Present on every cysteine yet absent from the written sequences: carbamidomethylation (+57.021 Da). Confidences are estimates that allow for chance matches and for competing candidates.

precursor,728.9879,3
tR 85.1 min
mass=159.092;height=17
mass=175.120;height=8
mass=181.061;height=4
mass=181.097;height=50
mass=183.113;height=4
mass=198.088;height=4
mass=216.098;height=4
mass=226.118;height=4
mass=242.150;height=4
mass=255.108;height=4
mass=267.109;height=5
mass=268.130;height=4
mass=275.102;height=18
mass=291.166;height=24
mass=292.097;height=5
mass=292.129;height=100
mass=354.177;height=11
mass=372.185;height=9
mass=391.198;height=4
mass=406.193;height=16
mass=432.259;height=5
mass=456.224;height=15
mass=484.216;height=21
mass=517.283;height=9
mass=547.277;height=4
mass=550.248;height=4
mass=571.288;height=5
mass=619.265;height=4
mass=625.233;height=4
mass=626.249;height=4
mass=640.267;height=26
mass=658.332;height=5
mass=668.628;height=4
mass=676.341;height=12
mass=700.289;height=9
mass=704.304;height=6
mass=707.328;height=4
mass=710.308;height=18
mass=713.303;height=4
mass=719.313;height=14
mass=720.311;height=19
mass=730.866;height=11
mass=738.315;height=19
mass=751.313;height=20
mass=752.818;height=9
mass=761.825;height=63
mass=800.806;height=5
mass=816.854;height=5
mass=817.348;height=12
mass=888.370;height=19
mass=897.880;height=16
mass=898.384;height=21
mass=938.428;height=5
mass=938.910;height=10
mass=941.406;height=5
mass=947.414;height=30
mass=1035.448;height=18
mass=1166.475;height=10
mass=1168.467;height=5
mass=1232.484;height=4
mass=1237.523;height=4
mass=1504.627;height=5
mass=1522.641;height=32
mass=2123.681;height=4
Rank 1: YQVGSQPSTAMFHSEEN[+0.9840]GSK
Confidence in the match: 0.99
Precursor error: -0.5 ppm
Explained intensity: 57%
Protein match: Transformation/transcription domain-associated protein (TRRAP, Q9Y4A5)
Neutral mass: 2183.942 Da
Order taken from the database: Y1-Q2, G4-Q6, S8-T9, S14-E16, G18-K20
Peak annotations: 292.129 [b2], 761.825 [y14²⁺], 1522.641 [y14], 947.414 [y18²⁺], 291.166 [y3], 898.384 [y17²⁺+i], 751.313 [y7], 888.370 [y8], 275.102 [b2-NH3], 1035.448 [y9], 897.880 [y17²⁺], 406.193 [y4], 817.348 [b15-NH3²⁺], 1166.475 [y10], 938.910 [b17-H2O²⁺], 372.185 [internal QVGS], 752.818 [b14-NH3²⁺], 704.304 [y13-H2O²⁺], 1504.627 [b14-NH3], 816.854 [b15-H2O²⁺], 938.428 [y18-H2O²⁺], 1237.523 [y11], 216.098 [internal SQ], 391.198 [b3], 619.265 [y11²⁺], 226.118 [internal QP], 713.303 [y13²⁺], 198.088 [internal SQ-H2O]

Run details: Material from Homo sapiens was analysed. Conditions of this sample: material: peripheral blood mononuclear cell nuclear extract; treatment: none (nuclear proteome); extract: nuclear extract, FASP digest; method: label-free, SAX fractionation; fraction: SAX pH 6. Spectra were acquired by HCD fragmentation.